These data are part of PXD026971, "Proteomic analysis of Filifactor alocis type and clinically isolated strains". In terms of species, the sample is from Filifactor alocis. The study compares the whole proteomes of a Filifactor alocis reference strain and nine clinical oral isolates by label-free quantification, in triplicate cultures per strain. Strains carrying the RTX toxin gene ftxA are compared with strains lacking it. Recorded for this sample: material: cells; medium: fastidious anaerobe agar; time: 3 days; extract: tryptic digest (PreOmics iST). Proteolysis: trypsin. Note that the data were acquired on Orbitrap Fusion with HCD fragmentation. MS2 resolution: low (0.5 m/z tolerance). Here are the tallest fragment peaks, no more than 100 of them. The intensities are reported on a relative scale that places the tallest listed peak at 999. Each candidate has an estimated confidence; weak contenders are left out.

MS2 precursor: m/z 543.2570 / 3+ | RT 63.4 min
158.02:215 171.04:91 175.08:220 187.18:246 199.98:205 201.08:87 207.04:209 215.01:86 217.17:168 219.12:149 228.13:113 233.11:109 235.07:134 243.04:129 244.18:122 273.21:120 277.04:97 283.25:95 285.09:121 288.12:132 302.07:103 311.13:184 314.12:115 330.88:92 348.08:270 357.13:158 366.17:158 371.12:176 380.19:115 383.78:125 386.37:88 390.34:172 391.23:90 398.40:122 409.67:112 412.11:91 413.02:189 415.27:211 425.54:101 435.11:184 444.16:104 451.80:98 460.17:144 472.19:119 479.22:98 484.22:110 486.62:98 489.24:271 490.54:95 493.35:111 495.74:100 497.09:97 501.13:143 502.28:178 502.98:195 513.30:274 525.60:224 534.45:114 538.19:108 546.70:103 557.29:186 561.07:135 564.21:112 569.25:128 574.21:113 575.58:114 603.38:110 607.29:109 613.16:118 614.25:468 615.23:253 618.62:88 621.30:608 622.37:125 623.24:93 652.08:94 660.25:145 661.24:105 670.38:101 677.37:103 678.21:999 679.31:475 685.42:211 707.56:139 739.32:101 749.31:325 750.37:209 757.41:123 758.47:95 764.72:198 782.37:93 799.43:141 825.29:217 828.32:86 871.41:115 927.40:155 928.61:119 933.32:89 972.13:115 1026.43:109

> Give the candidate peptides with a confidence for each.
FSMIGAASNAGGEM(ox)LR
Reliability: 99%

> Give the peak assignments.
158.02: y1-NH3, 175.08: y1, 207.04: a2, 235.07: b2, 288.12: y2, 348.08: b3-H2O, 366.17: b3, 435.11: y3, 479.22: b4, 546.70: y11^2, 564.21: y4, 607.29: b6, 621.30: y5, 622.37: y5+i, 660.25: b7-H2O or y6-H2O, 678.21: y6 or b7, 749.31: y7

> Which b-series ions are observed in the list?
b2, b3, b4 and b6.

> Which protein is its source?
N-acetyl-gamma-glutamyl-phosphate reductase (argC, D6GTX7), residues 4 to 19.

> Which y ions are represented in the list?
y1, y2, y3, y4, y5, y7 and y11.

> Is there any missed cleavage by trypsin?
Zero.